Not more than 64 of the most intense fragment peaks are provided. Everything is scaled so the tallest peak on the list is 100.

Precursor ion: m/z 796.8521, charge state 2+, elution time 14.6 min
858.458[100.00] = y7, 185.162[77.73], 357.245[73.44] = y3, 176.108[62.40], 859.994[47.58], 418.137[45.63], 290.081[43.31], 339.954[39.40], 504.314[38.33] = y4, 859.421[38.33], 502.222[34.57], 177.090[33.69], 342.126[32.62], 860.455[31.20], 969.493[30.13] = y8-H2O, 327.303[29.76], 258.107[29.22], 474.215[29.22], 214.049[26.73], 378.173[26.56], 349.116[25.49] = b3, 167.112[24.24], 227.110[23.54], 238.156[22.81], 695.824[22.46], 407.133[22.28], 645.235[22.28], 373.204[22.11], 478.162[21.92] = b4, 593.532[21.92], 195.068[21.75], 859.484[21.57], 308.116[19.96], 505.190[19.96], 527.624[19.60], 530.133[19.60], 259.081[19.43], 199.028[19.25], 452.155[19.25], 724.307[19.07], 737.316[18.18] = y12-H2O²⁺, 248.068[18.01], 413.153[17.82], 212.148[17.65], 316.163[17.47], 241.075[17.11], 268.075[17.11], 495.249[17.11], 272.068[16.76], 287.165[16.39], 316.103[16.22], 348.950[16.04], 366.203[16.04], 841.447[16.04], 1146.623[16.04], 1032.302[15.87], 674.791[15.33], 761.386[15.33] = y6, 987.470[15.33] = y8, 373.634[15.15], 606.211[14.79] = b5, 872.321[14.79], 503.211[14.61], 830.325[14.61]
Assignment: TSC(cam)EQEPPC(cam)FPLK (99%)
PTMs: carbamidomethylation on C3 and carbamidomethylation on C9 | Elemental formula: C68H105N17O23S2 | Theoretical neutral mass: 1591.7011 Da | Mass error: -7.2 ppm | Bond coverage: 7 of 12 | Neutral mass: 1591.690 Da | Order taken from the database: T1-C3, P8-C9, P11-K13

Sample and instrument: Protease for the digest: trypsin.